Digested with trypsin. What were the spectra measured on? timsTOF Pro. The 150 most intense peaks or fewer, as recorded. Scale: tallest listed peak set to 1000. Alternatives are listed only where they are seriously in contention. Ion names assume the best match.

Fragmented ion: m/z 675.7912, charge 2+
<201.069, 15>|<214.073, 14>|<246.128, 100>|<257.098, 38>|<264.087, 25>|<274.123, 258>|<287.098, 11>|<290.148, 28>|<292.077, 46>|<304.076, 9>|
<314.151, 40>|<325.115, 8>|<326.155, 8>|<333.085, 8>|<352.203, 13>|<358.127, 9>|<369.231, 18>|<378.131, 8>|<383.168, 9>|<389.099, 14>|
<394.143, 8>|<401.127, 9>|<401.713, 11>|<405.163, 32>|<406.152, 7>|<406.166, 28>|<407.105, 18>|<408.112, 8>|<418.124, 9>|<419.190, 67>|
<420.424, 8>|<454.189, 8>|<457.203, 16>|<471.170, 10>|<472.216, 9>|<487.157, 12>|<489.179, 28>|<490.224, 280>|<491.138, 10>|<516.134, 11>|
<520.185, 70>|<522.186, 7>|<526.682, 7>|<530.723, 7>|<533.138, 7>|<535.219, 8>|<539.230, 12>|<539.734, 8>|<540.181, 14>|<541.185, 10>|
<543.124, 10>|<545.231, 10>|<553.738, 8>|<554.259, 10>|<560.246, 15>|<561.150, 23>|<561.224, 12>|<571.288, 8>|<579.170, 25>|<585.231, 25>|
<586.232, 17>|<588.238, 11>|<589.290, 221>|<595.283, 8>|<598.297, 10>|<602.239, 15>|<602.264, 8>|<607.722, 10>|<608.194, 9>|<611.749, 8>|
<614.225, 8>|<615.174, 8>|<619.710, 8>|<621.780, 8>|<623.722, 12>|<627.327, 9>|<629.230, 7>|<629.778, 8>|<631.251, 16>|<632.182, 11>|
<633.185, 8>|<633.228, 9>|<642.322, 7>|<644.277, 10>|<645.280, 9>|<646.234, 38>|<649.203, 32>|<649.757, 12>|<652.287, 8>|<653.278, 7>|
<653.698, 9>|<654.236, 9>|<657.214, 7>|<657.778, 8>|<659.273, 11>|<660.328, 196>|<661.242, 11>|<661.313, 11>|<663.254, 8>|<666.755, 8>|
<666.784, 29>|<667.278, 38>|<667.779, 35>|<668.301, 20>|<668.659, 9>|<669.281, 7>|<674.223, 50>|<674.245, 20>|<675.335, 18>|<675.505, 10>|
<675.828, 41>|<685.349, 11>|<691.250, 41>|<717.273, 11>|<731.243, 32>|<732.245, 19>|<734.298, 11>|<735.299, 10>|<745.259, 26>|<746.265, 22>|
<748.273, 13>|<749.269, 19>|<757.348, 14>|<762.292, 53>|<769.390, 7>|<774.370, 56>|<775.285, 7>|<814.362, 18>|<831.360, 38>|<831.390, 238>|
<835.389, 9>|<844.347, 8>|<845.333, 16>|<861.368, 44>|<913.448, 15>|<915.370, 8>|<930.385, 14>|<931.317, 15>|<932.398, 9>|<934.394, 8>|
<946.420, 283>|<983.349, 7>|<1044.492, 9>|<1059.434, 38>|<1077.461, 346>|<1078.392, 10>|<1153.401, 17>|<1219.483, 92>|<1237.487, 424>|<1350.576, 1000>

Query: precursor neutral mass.
Take the m/z, subtract 1.00728, multiply what remains by 2, and you get 1349.568 Da.

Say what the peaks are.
[(290.148, "y2"), (419.190, "y3"), (490.224, "y4"), (589.290, "y5"), (660.328, "y6"), (774.370, "y7"), (831.390, "y8"), (946.420, "y9"), (1077.461, "y10"), (539.230, "y10++"), (1237.487, "y11"), (274.123, "b2"), (405.163, "b3"), (520.185, "b4"), (691.250, "b6"), (762.292, "b7"), (861.368, "b8"), (932.398, "b9"), (472.216, "y4-H2O"), (571.288, "y5-H2O"), (642.322, "y6-H2O"), (757.348, "y7-NH3"), (814.362, "y8-NH3"), (1059.434, "y10-H2O"), (530.723, "y10-NH3++"), (1219.483, "y11-H2O"), (745.259, "b7-NH3"), (915.370, "b9-NH3"), (246.128, "a2"), (663.254, "a6"), (734.298, "a7"), (666.784, "p-H2O++"), (667.278, "p-NH3++"), (1350.576, "p"), (287.098, "int(DGN)"), (292.077, "int(C(+57.02)M)"), (407.105, "int(C(+57.02)MD)"), (408.112, "int(C(+57.02)MD) iso1"), (539.734, "y10++ iso1"), (667.779, "p-NH3++ iso1"), (735.299, "a7 iso1"), (746.265, "b7-NH3 iso1")]

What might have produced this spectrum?
LC(+57.02)MDGNAVAEDR
Assignment confidence: 99%

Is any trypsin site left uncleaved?
None present.

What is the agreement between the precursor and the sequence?
Calculated m/z 675.7925 implies an error of -1.9 ppm.